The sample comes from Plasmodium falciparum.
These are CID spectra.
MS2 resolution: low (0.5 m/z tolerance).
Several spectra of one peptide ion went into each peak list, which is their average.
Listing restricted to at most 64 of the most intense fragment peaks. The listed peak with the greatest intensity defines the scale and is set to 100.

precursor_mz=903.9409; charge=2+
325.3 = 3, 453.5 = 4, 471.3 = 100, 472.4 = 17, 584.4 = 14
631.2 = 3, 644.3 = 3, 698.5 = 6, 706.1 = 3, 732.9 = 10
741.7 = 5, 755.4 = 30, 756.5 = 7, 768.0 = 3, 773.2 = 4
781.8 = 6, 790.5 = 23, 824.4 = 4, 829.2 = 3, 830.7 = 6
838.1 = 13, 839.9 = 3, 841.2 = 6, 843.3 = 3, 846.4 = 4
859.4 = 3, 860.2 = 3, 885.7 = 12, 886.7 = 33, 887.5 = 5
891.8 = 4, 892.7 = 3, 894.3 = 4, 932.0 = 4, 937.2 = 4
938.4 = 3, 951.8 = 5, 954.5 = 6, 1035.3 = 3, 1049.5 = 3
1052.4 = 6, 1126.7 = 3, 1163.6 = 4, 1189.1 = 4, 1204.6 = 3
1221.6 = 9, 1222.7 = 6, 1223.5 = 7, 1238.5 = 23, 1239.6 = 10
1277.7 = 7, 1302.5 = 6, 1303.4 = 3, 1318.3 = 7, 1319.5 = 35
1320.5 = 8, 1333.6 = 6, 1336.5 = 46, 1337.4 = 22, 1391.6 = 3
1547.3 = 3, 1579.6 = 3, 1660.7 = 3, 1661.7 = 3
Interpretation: NISTNNNT[Phospho]LGNIPNLK
Estimated confidence: confident
Runners-up: -
Bonds covered: 10 of 15
Peak identities:
ion	m/z
y4	471.3
b12	1336.5
b12-NH3	1319.5
y7	755.4
y14²⁺	790.5
b12-H3PO4	1238.5
b12 isotope	1337.4
y4 isotope	472.4
y5	584.4
y15-H2O²⁺	838.1
b12-H3PO4 isotope	1239.6
b12-NH3 isotope	1320.5
y11	1277.7
y7 isotope	756.5
b11	1223.5
b9	1052.4
b8-H3PO4	841.2
b9-H3PO4	954.5
y6	698.5
y10	1163.6
y14	1579.6
b9-NH3	1035.3
y12	1391.6
b6	644.3
y9	1049.5
b15	1660.7